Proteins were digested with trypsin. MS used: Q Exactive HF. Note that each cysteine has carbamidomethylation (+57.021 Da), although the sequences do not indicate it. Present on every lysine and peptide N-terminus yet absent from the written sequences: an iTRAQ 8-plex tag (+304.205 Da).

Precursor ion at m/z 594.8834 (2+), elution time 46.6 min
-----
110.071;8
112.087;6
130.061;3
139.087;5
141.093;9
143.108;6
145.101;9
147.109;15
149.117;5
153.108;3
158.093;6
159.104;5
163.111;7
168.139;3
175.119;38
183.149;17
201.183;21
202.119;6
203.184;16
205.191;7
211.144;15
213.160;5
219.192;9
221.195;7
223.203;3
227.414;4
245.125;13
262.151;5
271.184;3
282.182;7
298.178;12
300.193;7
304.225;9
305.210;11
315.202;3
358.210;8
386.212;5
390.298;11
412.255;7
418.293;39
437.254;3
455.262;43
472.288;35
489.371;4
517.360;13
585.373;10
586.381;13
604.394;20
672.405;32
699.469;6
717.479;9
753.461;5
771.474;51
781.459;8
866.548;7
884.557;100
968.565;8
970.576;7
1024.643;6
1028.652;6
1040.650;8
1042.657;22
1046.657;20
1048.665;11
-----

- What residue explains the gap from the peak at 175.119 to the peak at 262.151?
  Here the gap is 87.032, a match for serine (S) with its residue mass of 87.032.

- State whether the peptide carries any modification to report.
  No modification to report.

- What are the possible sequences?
  - LVSLPLSR, probability 99%

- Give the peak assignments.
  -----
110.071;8 [none]
112.087;6 [imm(R-NH3)]
130.061;3 [none]
139.087;5 [none]
141.093;9 [none]
143.108;6 [none]
145.101;9 [none]
147.109;15 [none]
149.117;5 [none]
153.108;3 [none]
158.093;6 [y(1)-NH3]
159.104;5 [none]
163.111;7 [none]
168.139;3 [none]
175.119;38 [y(1)]
183.149;17 [int. LP-CO]
201.183;21 [none]
202.119;6 [none]
203.184;16 [none]
205.191;7 [none]
211.144;15 [int. LP]
213.160;5 [none]
219.192;9 [none]
221.195;7 [none]
223.203;3 [none]
227.414;4 [none]
245.125;13 [y(2)-NH3]
262.151;5 [y(2)]
271.184;3 [none]
282.182;7 [int. VSL-H2O]
298.178;12 [int. SLP]
300.193;7 [int. VSL]
304.225;9 [none]
305.210;11 [tag ion]
315.202;3 [none]
358.210;8 [y(3)-NH3]
386.212;5 [none]
390.298;11 [a(1)]
412.255;7 [none]
418.293;39 [b(1)]
437.254;3 [none]
455.262;43 [y(4)-NH3]
472.288;35 [y(4)]
489.371;4 [a(2)]
517.360;13 [b(2)]
585.373;10 [y(5)]
586.381;13 [none]
604.394;20 [b(3)]
672.405;32 [y(6)]
699.469;6 [b(4)-H2O]
717.479;9 [b(4)]
753.461;5 [y(7)-H2O]
771.474;51 [y(7)]
781.459;8 [none]
866.548;7 [none]
884.557;100 [none]
968.565;8 [none]
970.576;7 [none]
1024.643;6 [none]
1028.652;6 [none]
1040.650;8 [none]
1042.657;22 [none]
1046.657;20 [none]
1048.665;11 [none]
-----

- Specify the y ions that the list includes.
  y1, y2, y4, y5, y6 and y7.